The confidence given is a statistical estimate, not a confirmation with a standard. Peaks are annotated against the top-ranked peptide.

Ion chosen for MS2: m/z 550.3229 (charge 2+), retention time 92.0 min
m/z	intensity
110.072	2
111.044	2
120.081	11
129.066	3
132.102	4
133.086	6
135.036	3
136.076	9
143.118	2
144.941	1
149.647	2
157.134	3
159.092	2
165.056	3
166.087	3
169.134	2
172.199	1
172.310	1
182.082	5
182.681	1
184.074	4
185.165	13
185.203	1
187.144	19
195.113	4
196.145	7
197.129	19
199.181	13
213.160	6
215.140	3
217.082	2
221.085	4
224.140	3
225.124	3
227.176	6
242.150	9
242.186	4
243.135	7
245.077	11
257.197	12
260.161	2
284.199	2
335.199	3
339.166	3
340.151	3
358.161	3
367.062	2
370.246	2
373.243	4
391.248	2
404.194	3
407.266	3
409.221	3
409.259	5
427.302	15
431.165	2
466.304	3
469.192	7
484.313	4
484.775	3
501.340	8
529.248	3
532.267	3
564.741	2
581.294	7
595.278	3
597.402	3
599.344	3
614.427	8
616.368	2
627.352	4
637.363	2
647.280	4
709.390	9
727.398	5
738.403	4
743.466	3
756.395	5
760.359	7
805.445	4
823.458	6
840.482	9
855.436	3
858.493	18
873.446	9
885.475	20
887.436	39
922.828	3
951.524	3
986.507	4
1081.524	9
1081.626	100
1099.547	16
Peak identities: y1 132.102 | b2-H2O 224.140 | b2-NH3 225.124 | b2 242.150 | y2-NH3 243.135 | y2 260.161 | b3-H2O 339.166 | b3-NH3 340.151 | internal-IDE 358.161 | internal-KLQ 370.246 | y3 373.243 | b4-NH3 469.192 | y4-NH3 484.313 | b8++ 484.775 | y4 501.340 | b5-H2O 581.294 | y5-NH3 597.402 | y5 614.427 | b6-H2O 709.390 | b6 727.398 | y6 743.466 | b7-NH3 823.458 | b7 840.482 | y7 858.493 | b8-NH3 951.524
Top hit: QIDELKLQL
Chance of being right: 0.99
Modified residues: none; Formula: C49H86N12O16; Calculated monoisotopic mass: 1098.6285 Da; Precursor mass error: +2.5 ppm; Intensity explained: 22%; Bonds covered: 7 of 8; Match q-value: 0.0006; Precursor neutral mass: 1098.631 Da
Likely interfering peptide: IVMEGYLFK, charge 2, m/z 550.30; its peaks: b2 213.160 | y3 407.266 | y5 627.352 | y6 756.395 | y7 887.436 | y8 986.507

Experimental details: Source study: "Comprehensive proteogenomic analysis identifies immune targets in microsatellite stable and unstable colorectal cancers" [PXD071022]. This sample is of Homo sapiens origin. The sample: material: primary tumor tissue (colon); clinical group: gastrointestinal stromal tumor; extract: HLA class I peptides (W6/32 immunoprecipitation). Digestion enzyme: none used. The instrument used was Orbitrap Ascend.